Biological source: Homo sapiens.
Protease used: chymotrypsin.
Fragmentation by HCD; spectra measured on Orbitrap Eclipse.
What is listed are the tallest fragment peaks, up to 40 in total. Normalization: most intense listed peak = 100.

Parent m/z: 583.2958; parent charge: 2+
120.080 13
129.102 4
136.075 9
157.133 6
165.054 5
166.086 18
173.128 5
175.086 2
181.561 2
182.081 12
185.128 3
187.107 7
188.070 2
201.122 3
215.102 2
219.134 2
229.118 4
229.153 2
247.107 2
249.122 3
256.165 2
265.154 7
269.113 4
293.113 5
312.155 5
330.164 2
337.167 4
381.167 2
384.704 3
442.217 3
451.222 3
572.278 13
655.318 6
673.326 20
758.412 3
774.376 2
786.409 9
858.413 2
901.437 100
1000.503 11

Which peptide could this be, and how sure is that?
ARTAGDTLDVF
Estimated probability: 0.99

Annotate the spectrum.
166.086: y1, 265.154: y2, 572.278: b6, 673.326: b7, 337.167: b7++, 786.409: b8, 901.437: b9, 451.222: b9++, 1000.503: b10, 655.318: b7-H2O, 384.704: b8-H2O++, 442.217: b9-H2O++, 758.412: a8, 187.107: int DV-CO, 201.122: int LD-CO, 215.102: int DV, 229.118: int LD, 312.155: int DTL-H2O, 330.164: int DTL, 120.080: immonium F

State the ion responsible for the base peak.
It is b9 at m/z 901.437: the first 9 residues (ARTAGDTLD), charge 1+.

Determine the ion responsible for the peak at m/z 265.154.
m/z 265.154 is due to y2, that is, the last 2 residues (VF), charge 1+.

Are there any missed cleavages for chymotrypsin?
1 in total, after L8.

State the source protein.
Neuronal membrane glycoprotein M6-a (GPM6A, P51674), residues 65 to 75.